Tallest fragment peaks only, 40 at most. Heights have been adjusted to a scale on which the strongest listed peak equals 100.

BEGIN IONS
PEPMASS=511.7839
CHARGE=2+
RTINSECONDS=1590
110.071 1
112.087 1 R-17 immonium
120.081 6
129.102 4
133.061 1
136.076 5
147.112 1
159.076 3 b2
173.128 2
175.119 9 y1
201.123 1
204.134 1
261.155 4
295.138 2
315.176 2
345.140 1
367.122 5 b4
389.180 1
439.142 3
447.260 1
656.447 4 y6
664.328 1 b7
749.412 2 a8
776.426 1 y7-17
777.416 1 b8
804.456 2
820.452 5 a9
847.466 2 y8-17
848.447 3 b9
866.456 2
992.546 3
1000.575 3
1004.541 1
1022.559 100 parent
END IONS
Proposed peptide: SAADIIALAR with a sodium ion in place of a proton (+21.982 Da) (unlocalised) - 0.90
Measured neutral mass: 1021.553 Da

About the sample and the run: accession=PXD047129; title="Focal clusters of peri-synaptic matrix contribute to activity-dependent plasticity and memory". Sample source (organism): Mus musculus. Proteins were subjected to digestion with trypsin. Mass spectrometer: Q Exactive HF.